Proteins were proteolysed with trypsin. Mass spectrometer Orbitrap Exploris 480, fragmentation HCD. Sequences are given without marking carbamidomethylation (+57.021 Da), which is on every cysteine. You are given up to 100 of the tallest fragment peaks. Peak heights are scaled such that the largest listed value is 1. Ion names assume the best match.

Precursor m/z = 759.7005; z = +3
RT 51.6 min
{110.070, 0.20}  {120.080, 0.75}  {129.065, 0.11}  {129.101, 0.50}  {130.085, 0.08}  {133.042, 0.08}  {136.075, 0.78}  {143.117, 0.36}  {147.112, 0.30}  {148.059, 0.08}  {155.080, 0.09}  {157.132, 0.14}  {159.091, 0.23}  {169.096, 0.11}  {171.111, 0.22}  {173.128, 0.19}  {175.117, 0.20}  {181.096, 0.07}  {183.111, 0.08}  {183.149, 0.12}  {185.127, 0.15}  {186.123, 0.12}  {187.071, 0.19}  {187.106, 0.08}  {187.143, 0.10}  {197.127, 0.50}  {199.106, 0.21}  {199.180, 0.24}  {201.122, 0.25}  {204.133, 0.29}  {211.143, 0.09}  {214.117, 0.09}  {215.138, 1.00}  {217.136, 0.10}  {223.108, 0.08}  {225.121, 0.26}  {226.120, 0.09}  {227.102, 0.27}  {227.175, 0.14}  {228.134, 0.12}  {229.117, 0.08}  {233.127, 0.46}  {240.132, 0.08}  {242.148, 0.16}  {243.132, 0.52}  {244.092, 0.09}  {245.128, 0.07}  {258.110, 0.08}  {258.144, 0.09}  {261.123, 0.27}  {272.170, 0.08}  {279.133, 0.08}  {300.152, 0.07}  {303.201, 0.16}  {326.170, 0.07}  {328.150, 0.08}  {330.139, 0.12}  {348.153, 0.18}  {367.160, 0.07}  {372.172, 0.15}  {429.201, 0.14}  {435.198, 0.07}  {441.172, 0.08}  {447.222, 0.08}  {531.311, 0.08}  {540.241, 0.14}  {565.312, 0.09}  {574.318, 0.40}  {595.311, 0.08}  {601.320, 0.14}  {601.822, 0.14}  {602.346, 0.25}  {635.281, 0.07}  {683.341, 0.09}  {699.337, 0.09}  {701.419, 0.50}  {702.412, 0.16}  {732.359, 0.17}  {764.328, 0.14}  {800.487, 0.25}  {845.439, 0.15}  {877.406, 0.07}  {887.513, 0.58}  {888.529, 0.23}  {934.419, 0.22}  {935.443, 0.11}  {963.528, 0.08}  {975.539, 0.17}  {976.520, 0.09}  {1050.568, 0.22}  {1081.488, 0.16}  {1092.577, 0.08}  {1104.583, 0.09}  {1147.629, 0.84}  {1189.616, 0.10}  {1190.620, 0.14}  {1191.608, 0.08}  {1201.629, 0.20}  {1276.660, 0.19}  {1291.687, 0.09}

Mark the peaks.
120.08 [imm(F)] | 129.10 [y1-H2O] | 130.09 [y1-NH3] | 133.04 [imm(C(cam))] | 143.12 [a2] | 147.11 [y1] | 159.09 [imm(W)] | 171.11 [b2] | 242.15 [b3] | 258.14 [y2-NH3] | 435.20 [y3] | 635.28 [y5] | 699.34 [b7] | 764.33 [y6] | 877.41 [y7] | 934.42 [y8] | 1081.49 [y9]

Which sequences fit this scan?
AVADGWVPGETLFGIEEACQK, high, 99%
Apparently also in the isolation window: EIEPYSVVADIVGK (2+), giving 204.13 [y2] | 243.13 [b2] | 303.20 [y3] | 372.17 [b3] | 531.31 [y5] | 602.35 [y6] | 701.42 [y7] | 887.51 [y9] | 1147.63 [y11]